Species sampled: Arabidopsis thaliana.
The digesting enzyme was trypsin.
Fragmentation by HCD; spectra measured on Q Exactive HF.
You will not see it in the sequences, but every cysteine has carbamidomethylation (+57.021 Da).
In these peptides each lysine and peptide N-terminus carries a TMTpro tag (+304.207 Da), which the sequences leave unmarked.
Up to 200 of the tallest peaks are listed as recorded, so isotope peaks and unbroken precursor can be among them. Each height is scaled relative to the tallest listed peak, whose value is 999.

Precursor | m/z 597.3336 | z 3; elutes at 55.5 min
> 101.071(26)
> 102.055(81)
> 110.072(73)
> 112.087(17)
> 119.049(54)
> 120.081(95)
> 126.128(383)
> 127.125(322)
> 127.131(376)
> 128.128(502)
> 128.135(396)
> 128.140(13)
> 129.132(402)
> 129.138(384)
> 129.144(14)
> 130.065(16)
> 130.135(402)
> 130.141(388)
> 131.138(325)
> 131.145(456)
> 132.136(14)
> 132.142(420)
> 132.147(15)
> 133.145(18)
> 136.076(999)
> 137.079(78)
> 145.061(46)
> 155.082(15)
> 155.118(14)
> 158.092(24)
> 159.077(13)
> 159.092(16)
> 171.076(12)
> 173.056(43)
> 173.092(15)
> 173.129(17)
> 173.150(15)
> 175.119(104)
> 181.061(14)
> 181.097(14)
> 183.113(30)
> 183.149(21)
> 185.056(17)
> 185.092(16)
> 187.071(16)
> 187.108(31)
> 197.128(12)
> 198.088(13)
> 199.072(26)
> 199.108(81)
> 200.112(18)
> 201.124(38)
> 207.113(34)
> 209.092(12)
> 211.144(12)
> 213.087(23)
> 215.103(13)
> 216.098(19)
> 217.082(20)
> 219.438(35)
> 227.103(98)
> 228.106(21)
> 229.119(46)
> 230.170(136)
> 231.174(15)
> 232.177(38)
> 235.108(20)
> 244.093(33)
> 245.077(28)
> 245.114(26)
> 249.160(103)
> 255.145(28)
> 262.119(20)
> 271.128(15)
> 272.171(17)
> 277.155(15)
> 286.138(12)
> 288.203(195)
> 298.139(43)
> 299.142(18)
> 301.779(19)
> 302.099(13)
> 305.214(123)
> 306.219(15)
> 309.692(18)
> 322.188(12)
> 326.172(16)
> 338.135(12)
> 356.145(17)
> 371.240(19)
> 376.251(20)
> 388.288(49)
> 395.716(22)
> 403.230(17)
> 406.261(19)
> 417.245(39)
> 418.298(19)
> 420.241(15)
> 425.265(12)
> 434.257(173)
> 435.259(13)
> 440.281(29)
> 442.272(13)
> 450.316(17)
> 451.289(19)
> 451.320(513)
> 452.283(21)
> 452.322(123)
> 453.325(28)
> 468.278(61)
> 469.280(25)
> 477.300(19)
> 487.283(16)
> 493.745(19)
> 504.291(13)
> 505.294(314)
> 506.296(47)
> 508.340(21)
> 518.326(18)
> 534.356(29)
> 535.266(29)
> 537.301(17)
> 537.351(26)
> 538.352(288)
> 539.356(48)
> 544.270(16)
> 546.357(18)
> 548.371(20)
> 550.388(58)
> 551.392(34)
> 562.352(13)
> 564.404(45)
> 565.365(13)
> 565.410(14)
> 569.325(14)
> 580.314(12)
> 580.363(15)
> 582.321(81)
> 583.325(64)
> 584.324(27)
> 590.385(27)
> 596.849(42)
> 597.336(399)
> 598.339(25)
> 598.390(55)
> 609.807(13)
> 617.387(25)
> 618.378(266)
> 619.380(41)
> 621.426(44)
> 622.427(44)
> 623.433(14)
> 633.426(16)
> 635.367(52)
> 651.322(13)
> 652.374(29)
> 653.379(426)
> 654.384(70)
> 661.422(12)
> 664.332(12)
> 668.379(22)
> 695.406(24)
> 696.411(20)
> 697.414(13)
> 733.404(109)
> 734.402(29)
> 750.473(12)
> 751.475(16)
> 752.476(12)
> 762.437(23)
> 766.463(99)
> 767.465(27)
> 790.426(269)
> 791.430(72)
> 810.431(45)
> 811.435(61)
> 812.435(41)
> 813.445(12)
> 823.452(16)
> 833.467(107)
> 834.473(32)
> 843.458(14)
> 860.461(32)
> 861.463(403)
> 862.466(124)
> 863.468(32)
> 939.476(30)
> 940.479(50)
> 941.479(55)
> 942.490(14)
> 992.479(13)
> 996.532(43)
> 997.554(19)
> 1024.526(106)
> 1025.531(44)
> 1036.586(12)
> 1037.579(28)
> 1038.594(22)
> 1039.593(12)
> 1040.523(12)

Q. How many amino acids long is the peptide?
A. It contains 11 residues.

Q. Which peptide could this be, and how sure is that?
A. EAIDGAYIDSK
Confidence: near certain

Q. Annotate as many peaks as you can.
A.
Imm-E: 102.055
reporter ion: 126.128
reporter ion: 127.125
reporter ion: 127.131
reporter ion: 128.128
reporter ion: 128.135
reporter ion: 128.140
reporter ion: 129.132
reporter ion: 129.138
reporter ion: 129.144
reporter ion: 130.135
reporter ion: 130.141
reporter ion: 131.138
reporter ion: 131.145
reporter ion: 132.136
reporter ion: 132.142
reporter ion: 132.147
reporter ion: 133.145
Imm-Y: 136.076
Imm-Y+i: 137.079
internal DG-CO: 145.061
internal DG: 173.056
internal ID-CO: 201.124
internal AY-CO: 207.113
internal ID: 229.119
internal AY: 235.108
internal DGA: 244.093
internal YI-CO: 249.160
internal YI: 277.155
internal IDG: 286.138
intact tag: 305.214
intact tag+i: 306.219
a1: 406.261
b1: 434.257
b1+i: 435.259
y1: 451.320
y1+i: 452.322
y1+2i: 453.325
a2: 477.300
b2-H2O: 487.283
b2: 505.294
b2+i: 506.296
y2: 538.352
y2+i: 539.356
a3: 590.385
parent³⁺: 597.336
b3: 618.378
b3+i: 619.380
y3-H2O: 635.367
y3: 653.379
y3+i: 654.384
b4: 733.404
b4+i: 734.402
a5: 762.437
y4: 766.463
y4+i: 767.465
b5: 790.426
b5+i: 791.430
a6: 833.467
a6+i: 834.473
b6-H2O: 843.458
b6: 861.463
b6+i: 862.466
b6+2i: 863.468
a7: 996.532
b7: 1024.526
b7+i: 1025.531
Probable co-eluting peptide: YNIDEPEAVK, charge 3, m/z 596.00; its peaks: y2 550.388, b2 582.321, y3 621.426, b3 695.406, y4 750.473, b4 810.431, b5 939.476